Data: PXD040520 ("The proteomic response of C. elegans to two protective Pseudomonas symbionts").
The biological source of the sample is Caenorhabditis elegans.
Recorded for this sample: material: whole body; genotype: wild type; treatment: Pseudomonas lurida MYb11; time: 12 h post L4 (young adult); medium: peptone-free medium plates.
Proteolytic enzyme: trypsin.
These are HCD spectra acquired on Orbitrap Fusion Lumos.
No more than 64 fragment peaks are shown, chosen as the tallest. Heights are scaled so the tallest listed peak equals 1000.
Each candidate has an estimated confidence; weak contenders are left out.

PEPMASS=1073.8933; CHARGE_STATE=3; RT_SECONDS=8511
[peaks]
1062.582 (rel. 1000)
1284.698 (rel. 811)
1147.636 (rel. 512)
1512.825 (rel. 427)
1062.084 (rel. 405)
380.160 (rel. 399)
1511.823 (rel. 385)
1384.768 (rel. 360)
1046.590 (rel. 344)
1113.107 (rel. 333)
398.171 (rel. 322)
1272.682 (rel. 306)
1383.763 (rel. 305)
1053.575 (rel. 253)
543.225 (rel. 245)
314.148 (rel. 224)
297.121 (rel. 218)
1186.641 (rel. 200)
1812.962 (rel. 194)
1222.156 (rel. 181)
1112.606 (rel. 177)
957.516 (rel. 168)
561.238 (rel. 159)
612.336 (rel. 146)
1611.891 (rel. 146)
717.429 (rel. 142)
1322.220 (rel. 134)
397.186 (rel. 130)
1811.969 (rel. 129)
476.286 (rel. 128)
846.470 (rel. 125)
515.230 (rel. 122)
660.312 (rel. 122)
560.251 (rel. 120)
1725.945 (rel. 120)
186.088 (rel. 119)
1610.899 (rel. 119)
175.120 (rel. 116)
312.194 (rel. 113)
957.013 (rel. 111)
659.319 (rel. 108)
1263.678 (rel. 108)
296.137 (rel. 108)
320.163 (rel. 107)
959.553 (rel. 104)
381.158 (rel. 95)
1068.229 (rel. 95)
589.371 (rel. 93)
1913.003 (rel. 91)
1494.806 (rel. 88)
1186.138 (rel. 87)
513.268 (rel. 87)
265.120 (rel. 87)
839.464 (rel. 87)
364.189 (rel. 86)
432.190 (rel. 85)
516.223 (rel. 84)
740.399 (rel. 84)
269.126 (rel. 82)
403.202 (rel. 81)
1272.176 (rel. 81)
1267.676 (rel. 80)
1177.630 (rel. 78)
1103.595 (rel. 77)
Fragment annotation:
* 175.120 = y1
* 476.286 = y4
* 589.371 = y5
* 717.429 = y6
* 846.470 = y7
* 959.553 = y8
* 1046.590 = y9
* 1147.636 = y10
* 1284.698 = y11
* 1383.763 = y12
* 1511.823 = y13
* 1610.899 = y14
* 1811.969 = y16
* 1913.003 = y17
* 957.013 = y17²⁺
* 1062.084 = y19²⁺
* 1112.606 = y20²⁺
* 1186.138 = y21²⁺
* 1272.176 = y23²⁺
* 186.088 = b2
* 314.148 = b3
* 1267.676 = y11-NH3
* 1494.806 = y13-NH3
* 1053.575 = y19-NH3²⁺
* 1103.595 = y20-H2O²⁺
* 1177.630 = y21-NH3²⁺
* 1263.678 = y23-NH3²⁺
* 296.137 = b3-H2O
* 297.121 = b3-NH3
* 397.186 = b4-H2O
* 398.171 = b4-NH3
* 560.251 = b5-H2O
* 561.238 = b5-NH3
* 659.319 = b6-H2O
* 1068.229 = p-NH3³⁺
* 265.120 = int. TY
* 312.194 = int. TPL
* 320.163 = int. TAF
* 364.189 = int. TYV
* 513.268 = int. PLTSN
* 612.336 = int. PLTSNV
* 957.516 = y17²⁺+i
* 1062.582 = y19²⁺+i
* 1113.107 = y20²⁺+i
* 1186.641 = y21²⁺+i
* 1384.768 = y12+i
* 1512.825 = y13+i
* 1611.891 = y14+i
* 1812.962 = y16+i
Match: QGQTYVTAFTPLTSNVQVHTSLEQLSTIR [confident, 99%]
Precursor mass error: +0.3 ppm
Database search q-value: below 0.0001
From protein: Phosphoethanolamine N-methyltransferase 2 (pmt-2, Q22993)
Species: Caenorhabditis elegans
Precursor neutral mass: 3218.658 Da